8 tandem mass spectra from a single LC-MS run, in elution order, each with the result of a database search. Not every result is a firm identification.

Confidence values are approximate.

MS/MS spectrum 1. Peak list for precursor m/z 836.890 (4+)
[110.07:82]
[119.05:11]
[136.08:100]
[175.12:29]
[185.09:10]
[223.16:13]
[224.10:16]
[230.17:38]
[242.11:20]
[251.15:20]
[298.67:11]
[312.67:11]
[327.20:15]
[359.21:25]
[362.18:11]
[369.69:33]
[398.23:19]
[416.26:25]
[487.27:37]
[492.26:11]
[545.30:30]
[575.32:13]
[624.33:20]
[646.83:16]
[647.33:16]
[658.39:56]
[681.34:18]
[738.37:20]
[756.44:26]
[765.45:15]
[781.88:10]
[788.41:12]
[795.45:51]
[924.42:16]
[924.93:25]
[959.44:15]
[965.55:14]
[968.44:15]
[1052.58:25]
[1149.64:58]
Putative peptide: [+229.1629]-EQHNVSPRDS[+79.9663]AEGNDSYPSGIHLELQR
Probability correct: 80%
Next best: [+229.1629]-EQHNVS[+79.9663]PRDSAEGNDSYPSGIHLELQR (prob. 15%)
Peak identities (top candidate):
[110.07:82] imm(H)
[119.05:11] unknown
[136.08:100] imm(Y)
[175.12:29] y1
[185.09:10] int SP
[223.16:13] int IH-CO
[224.10:16] int PSG-H2O
[230.17:38] intact tag
[242.11:20] int PSG
[251.15:20] int IH
[298.67:11] unknown
[312.67:11] b3++
[327.20:15] unknown
[359.21:25] b1
[362.18:11] unknown
[369.69:33] b4++
[398.23:19] y6++
[416.26:25] y3
[487.27:37] b2
[492.26:11] int PSGIH
[545.30:30] y4
[575.32:13] y10++
[624.33:20] b3
[646.83:16] b9++
[647.33:16] b9++ iso1
[658.39:56] y5
[681.34:18] b10-H3PO4++
[738.37:20] b4
[756.44:26] unknown
[765.45:15] unknown
[781.88:10] unknown
[788.41:12] unknown
[795.45:51] y6
[924.42:16] b15-H3PO4++
[924.93:25] b15-H3PO4++ iso1
[959.44:15] unknown
[965.55:14] y8
[968.44:15] unknown
[1052.58:25] y9
[1149.64:58] y10

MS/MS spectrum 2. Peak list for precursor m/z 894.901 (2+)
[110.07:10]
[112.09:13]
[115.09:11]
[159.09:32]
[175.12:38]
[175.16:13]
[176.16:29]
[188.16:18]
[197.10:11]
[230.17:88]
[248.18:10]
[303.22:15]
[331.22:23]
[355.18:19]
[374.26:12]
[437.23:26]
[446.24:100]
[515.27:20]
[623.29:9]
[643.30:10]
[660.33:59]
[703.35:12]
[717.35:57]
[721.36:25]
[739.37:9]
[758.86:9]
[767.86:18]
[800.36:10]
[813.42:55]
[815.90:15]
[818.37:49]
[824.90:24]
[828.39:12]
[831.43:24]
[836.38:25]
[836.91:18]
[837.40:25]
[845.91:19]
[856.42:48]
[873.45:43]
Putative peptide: [+229.1629]-TDS[+79.9663]TSDGRPAWMR
Probability correct: 75%
Next best: [+229.1629]-TDSTS[+79.9663]DGRPAWMR (prob. 15%); [+229.1629]-TDST[+79.9663]SDGRPAWMR (prob. 10%)
Peak identities (top candidate):
[110.07:10] unknown
[112.09:13] imm(R-NH3)
[115.09:11] unknown
[159.09:32] imm(W)
[175.12:38] y1
[175.16:13] unknown
[176.16:29] unknown
[188.16:18] unknown
[197.10:11] unknown
[230.17:88] intact tag
[248.18:10] unknown
[303.22:15] a1
[331.22:23] b1
[355.18:19] int PAW
[374.26:12] unknown
[437.23:26] y7++
[446.24:100] b2
[515.27:20] b3-H3PO4
[623.29:9] y11-H3PO4++
[643.30:10] y5-NH3
[660.33:59] y5
[703.35:12] b5-H3PO4
[717.35:57] unknown
[721.36:25] unknown
[739.37:9] unknown
[758.86:9] b12-H3PO4++
[767.86:18] unknown
[800.36:10] unknown
[813.42:55] unknown
[815.90:15] unknown
[818.37:49] b6-H3PO4
[824.90:24] unknown
[828.39:12] unknown
[831.43:24] unknown
[836.38:25] unknown
[836.91:18] unknown
[837.40:25] unknown
[845.91:19] parent-H3PO4++
[856.42:48] y7-NH3
[873.45:43] y7

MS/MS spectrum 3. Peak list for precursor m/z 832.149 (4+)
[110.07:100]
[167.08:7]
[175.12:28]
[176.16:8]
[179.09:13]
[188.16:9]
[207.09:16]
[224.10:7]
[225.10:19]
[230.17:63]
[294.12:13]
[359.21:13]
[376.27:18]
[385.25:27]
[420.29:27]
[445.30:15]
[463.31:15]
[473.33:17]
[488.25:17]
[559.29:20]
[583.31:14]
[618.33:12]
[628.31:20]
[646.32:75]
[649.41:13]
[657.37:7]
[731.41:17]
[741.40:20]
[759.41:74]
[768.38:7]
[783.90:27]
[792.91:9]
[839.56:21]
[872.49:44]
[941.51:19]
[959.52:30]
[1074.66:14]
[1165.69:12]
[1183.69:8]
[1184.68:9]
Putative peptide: [+229.1629]-EEASLLSHS[+79.9663]PGTSNQSQPC[+57.0215]S[+79.9663]PK[+229.1629]PIR
Probability correct: 40%
Next best: [+229.1629]-EEASLLSHS[+79.9663]PGTS[+79.9663]NQSQPC[+57.0215]SPK[+229.1629]PIR (prob. 20%); [+229.1629]-EEASLLSHS[+79.9663]PGTSNQS[+79.9663]QPC[+57.0215]SPK[+229.1629]PIR (prob. 20%); [+229.1629]-EEASLLSHS[+79.9663]PGT[+79.9663]SNQSQPC[+57.0215]SPK[+229.1629]PIR (prob. 15%)
Peak identities (top candidate):
[110.07:100] imm(H)
[167.08:7] unknown
[175.12:28] y1
[176.16:8] unknown
[179.09:13] unknown
[188.16:9] unknown
[207.09:16] int SH-H2O
[224.10:7] unknown
[225.10:19] int SH
[230.17:63] intact tag
[294.12:13] unknown
[359.21:13] b1
[376.27:18] unknown
[385.25:27] y3
[420.29:27] y5++
[445.30:15] unknown
[463.31:15] unknown
[473.33:17] unknown
[488.25:17] b2
[559.29:20] b3
[583.31:14] b9-H3PO4++
[618.33:12] a4
[628.31:20] b4-H2O
[646.32:75] b4
[649.41:13] unknown
[657.37:7] unknown
[731.41:17] a5
[741.40:20] b5-H2O
[759.41:74] b5
[768.38:7] unknown
[783.90:27] unknown
[792.91:9] unknown
[839.56:21] y5
[872.49:44] b6
[941.51:19] b7-H2O
[959.52:30] b7
[1074.66:14] unknown
[1165.69:12] unknown
[1183.69:8] unknown
[1184.68:9] unknown

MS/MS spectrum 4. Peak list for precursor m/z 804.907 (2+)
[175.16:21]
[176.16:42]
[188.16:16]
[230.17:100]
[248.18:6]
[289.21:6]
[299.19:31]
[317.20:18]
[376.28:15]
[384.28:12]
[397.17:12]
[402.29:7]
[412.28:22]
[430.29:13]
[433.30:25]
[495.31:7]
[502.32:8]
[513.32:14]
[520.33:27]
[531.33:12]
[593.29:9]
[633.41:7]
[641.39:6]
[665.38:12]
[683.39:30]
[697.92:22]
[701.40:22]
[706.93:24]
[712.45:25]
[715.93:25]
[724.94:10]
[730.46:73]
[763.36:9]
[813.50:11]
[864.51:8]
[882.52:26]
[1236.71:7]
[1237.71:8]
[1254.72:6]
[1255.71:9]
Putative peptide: [+229.1629]-SITS[+79.9663]T[+79.9663]PLSGK[+229.1629]
Probability correct: 80%
Next best: [+229.1629]-S[+79.9663]ITST[+79.9663]PLSGK[+229.1629] (prob. 10%); [+229.1629]-SIT[+79.9663]ST[+79.9663]PLSGK[+229.1629] (prob. 5%)
Peak identities (top candidate):
[175.16:21] unknown
[176.16:42] unknown
[188.16:16] unknown
[230.17:100] intact tag
[248.18:6] unknown
[289.21:6] a1
[299.19:31] unknown
[317.20:18] b1
[376.28:15] y1
[384.28:12] unknown
[397.17:12] unknown
[402.29:7] a2
[412.28:22] b2-H2O
[430.29:13] b2
[433.30:25] y2
[495.31:7] unknown
[502.32:8] y3-H2O
[513.32:14] b3-H2O
[520.33:27] y3
[531.33:12] b3
[593.29:9] unknown
[633.41:7] y4
[641.39:6] unknown
[665.38:12] unknown
[683.39:30] unknown
[697.92:22] unknown
[701.40:22] unknown
[706.93:24] unknown
[712.45:25] y5-H2O
[715.93:25] unknown
[724.94:10] unknown
[730.46:73] y5
[763.36:9] unknown
[813.50:11] y6-H3PO4
[864.51:8] unknown
[882.52:26] unknown
[1236.71:7] unknown
[1237.71:8] unknown
[1254.72:6] unknown
[1255.71:9] unknown

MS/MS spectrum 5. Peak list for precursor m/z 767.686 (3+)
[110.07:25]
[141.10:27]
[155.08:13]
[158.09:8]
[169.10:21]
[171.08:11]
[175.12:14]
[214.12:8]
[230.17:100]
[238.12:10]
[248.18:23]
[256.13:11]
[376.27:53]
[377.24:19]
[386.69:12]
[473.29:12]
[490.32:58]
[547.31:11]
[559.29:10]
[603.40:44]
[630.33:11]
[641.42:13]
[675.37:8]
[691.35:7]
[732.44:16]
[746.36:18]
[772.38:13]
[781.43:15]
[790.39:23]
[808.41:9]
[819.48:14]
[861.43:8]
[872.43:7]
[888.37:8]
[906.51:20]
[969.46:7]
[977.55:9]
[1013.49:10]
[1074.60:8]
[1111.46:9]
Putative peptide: [+229.1629]-FTS[+79.9663]QDAST[+79.9663]PASSELNK[+229.1629]
Probability correct: 45%
Next best: [+229.1629]-FTS[+79.9663]QDAS[+79.9663]TPASSELNK[+229.1629] (prob. 25%); [+229.1629]-FT[+79.9663]SQDAST[+79.9663]PASSELNK[+229.1629] (prob. 20%); [+229.1629]-FT[+79.9663]SQDAS[+79.9663]TPASSELNK[+229.1629] (prob. 10%)
Peak identities (top candidate):
[110.07:25] unknown
[141.10:27] int PA-CO
[155.08:13] unknown
[158.09:8] unknown
[169.10:21] int PA
[171.08:11] unknown
[175.12:14] unknown
[214.12:8] unknown
[230.17:100] intact tag
[238.12:10] int PAS-H2O
[248.18:23] unknown
[256.13:11] int PAS
[376.27:53] y1
[377.24:19] b1
[386.69:12] unknown
[473.29:12] y2-NH3
[490.32:58] y2
[547.31:11] b3-H3PO4
[559.29:10] unknown
[603.40:44] y3
[630.33:11] unknown
[641.42:13] unknown
[675.37:8] b4-H3PO4
[691.35:7] unknown
[732.44:16] y4
[746.36:18] unknown
[772.38:13] unknown
[781.43:15] unknown
[790.39:23] b5-H3PO4
[808.41:9] unknown
[819.48:14] y5
[861.43:8] b6-H3PO4
[872.43:7] unknown
[888.37:8] b5
[906.51:20] y6
[969.46:7] unknown
[977.55:9] y7
[1013.49:10] unknown
[1074.60:8] y8
[1111.46:9] unknown

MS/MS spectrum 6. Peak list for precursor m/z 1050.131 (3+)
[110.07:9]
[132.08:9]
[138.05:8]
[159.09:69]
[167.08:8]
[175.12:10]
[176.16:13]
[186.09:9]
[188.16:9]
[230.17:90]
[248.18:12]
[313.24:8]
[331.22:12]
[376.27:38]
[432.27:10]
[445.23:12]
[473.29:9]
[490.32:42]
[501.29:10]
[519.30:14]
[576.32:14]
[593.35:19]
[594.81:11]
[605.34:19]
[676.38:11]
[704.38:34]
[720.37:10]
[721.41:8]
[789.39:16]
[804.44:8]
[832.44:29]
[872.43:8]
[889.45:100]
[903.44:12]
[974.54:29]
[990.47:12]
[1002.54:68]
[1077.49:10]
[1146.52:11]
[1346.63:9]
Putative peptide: [+229.1629]-TTSGQQGIWTSTES[+79.9663]LSSSNS[+79.9663]DDNK[+229.1629]
Probability correct: 25%
Next best: [+229.1629]-TTSGQQGIWTSTESLS[+79.9663]SSNS[+79.9663]DDNK[+229.1629] (prob. 20%); [+229.1629]-TTSGQQGIWTS[+79.9663]TESLSSSNS[+79.9663]DDNK[+229.1629] (prob. 20%); [+229.1629]-TTSGQQGIWT[+79.9663]STESLSSSNS[+79.9663]DDNK[+229.1629] (prob. 20%)
Peak identities (top candidate):
[110.07:9] unknown
[132.08:9] unknown
[138.05:8] unknown
[159.09:69] imm(W)
[167.08:8] unknown
[175.12:10] unknown
[176.16:13] unknown
[186.09:9] int GQ
[188.16:9] unknown
[230.17:90] intact tag
[248.18:12] unknown
[313.24:8] unknown
[331.22:12] b1
[376.27:38] y1
[432.27:10] b2
[445.23:12] unknown
[473.29:9] y2-NH3
[490.32:42] y2
[501.29:10] b3-H2O
[519.30:14] b3
[576.32:14] b4
[593.35:19] unknown
[594.81:11] unknown
[605.34:19] y3
[676.38:11] a5
[704.38:34] b5
[720.37:10] y4
[721.41:8] unknown
[789.39:16] y5-H3PO4
[804.44:8] a6
[832.44:29] b6
[872.43:8] b7-NH3
[889.45:100] b7
[903.44:12] y6-H3PO4
[974.54:29] a8
[990.47:12] y7-H3PO4
[1002.54:68] b8
[1077.49:10] y8-H3PO4
[1146.52:11] unknown
[1346.63:9] unknown

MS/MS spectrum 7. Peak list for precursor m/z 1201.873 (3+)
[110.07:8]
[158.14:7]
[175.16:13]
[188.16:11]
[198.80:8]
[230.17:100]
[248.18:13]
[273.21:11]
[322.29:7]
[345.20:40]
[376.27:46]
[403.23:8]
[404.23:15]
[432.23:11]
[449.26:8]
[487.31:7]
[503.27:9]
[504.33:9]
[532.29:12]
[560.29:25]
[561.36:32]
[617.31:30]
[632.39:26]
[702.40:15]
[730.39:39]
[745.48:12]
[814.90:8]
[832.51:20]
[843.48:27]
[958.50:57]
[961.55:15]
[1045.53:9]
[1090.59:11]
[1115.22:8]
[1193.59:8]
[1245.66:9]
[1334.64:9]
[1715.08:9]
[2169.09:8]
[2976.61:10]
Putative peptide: [+229.1629]-DSQGLLDSSLM[+15.9949]AS[+79.9663]GTASRS[+79.9663]EDEESLAGQK[+229.1629]
Probability correct: 20%
Next best: [+229.1629]-DSQGLLDSSLM[+15.9949]ASGTAS[+79.9663]RS[+79.9663]EDEESLAGQK[+229.1629] (prob. 15%); [+229.1629]-DSQGLLDSSLM[+15.9949]AS[+79.9663]GTAS[+79.9663]RSEDEESLAGQK[+229.1629] (prob. 15%); [+229.1629]-DSQGLLDSSLM[+15.9949]ASGT[+79.9663]ASRS[+79.9663]EDEESLAGQK[+229.1629] (prob. 10%)
Peak identities (top candidate):
[110.07:8] unknown
[158.14:7] unknown
[175.16:13] unknown
[188.16:11] unknown
[198.80:8] unknown
[230.17:100] intact tag
[248.18:13] unknown
[273.21:11] unknown
[322.29:7] unknown
[345.20:40] b1
[376.27:46] y1
[403.23:8] unknown
[404.23:15] a2
[432.23:11] b2
[449.26:8] unknown
[487.31:7] y2-NH3
[503.27:9] unknown
[504.33:9] y2
[532.29:12] a3
[560.29:25] b3
[561.36:32] y3
[617.31:30] b4
[632.39:26] y4
[702.40:15] a5
[730.39:39] b5
[745.48:12] y5
[814.90:8] unknown
[832.51:20] y6
[843.48:27] b6
[958.50:57] b7
[961.55:15] y7
[1045.53:9] b8
[1090.59:11] y8
[1115.22:8] unknown
[1193.59:8] unknown
[1245.66:9] unknown
[1334.64:9] unknown
[1715.08:9] unknown
[2169.09:8] unknown
[2976.61:10] unknown

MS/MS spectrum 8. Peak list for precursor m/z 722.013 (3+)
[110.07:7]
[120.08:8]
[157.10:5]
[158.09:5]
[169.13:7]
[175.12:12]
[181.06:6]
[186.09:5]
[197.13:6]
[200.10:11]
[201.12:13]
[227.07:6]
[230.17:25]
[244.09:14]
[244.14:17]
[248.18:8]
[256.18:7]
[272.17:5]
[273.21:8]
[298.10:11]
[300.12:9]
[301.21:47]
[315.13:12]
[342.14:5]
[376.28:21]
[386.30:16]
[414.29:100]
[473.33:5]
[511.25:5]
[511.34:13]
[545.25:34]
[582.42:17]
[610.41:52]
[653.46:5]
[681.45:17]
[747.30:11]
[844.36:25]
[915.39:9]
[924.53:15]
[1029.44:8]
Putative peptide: [+229.1629]-AIPVAQDLNAPSDWDS[+79.9663]R
Probability correct: 99%
Next best: none close
Calculated monoisotopic mass: 2163.0201 Da
Peak identities:
[110.07:7] unknown
[120.08:8] unknown
[157.10:5] unknown
[158.09:5] y1-NH3
[169.13:7] int PV-CO
[175.12:12] y1
[181.06:6] unknown
[186.09:5] int NA
[197.13:6] int PV
[200.10:11] int AQ
[201.12:13] unknown
[227.07:6] unknown
[230.17:25] intact tag
[244.09:14] int QD
[244.14:17] y2-H3PO4
[248.18:8] unknown
[256.18:7] unknown
[272.17:5] unknown
[273.21:8] a1
[298.10:11] unknown
[300.12:9] int PSD
[301.21:47] b1
[315.13:12] int AQD
[342.14:5] unknown
[376.28:21] unknown
[386.30:16] a2
[414.29:100] b2
[473.33:5] unknown
[511.25:5] int PVAQD
[511.34:13] b3
[545.25:34] y4-H3PO4
[582.42:17] a4
[610.41:52] b4
[653.46:5] a5
[681.45:17] b5
[747.30:11] y6-H3PO4
[844.36:25] y7-H3PO4
[915.39:9] y8-H3PO4
[924.53:15] b7
[1029.44:8] y9-H3PO4

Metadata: Biological source: Homo sapiens. Conditions of this sample: strain: KKU-100; material: biliary tract cancer cells; extract: IMAC phosphopeptide enrichment. The sample was digested using trypsin. Recorded on Q Exactive.